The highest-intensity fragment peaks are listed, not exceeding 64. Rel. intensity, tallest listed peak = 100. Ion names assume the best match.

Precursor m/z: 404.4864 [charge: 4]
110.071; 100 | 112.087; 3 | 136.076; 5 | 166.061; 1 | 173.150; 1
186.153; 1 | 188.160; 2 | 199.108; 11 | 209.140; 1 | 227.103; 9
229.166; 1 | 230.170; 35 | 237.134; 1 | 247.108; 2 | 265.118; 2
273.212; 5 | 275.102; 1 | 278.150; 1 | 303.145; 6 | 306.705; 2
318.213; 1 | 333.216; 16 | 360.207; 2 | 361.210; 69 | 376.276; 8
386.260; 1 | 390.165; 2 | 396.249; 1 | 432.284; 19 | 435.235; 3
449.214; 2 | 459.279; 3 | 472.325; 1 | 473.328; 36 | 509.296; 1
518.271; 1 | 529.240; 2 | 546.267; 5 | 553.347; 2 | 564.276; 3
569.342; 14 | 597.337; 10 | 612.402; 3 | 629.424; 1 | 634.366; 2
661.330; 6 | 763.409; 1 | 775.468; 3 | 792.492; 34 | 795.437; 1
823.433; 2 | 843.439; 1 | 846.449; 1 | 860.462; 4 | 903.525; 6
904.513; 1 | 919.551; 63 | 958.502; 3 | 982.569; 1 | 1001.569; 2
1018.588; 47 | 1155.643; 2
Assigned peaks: 376.276 [y1 +K[TMT6plex]], 473.328 [y2 +P], 629.424 [y3 +R], 792.492 [y4 +Y], 1018.588 [y6 +PE], 1155.643 [y7 +H], 361.210 [b1 +[TMT6plex]-M], 597.337 [b3 +VH], 823.433 [b5 +PE], 612.402 [y3-17], 306.705 [y3-17(2+)], 775.468 [y4-17], 903.525 [y5-18], 904.513 [y5-17], 1001.569 [y6-17], 333.216 [a1], 432.284 [a2], 569.342 [a3], 795.437 [a5], 199.108 [int PE-28], 209.140 [int VH-28], 227.103 [int PE], 237.134 [int VH], 390.165 [int PEY], 449.214 [int EYR], 546.267 [int PEYR], 110.071 [imm(H)], 112.087 [imm(R-17)], 136.076 [imm(Y)], 230.170 [cleaved tag]
Proposed peptides:
1. [TMT6plex]-MVHPEYRPK[TMT6plex] (prob. 99%)
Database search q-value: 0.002
Measured neutral mass: 1613.916 Da
Cleavage: one end was not made by the enzyme
Order not fixed by the main ion series: P4-E5

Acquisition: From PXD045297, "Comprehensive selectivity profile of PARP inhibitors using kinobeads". Species of origin: Homo sapiens. Sample conditions: material: lysate mix of HEK293, K-562, HepG2 cells and placenta; method: kinobeads pull-down, TMT labelled. Digestion: trypsin.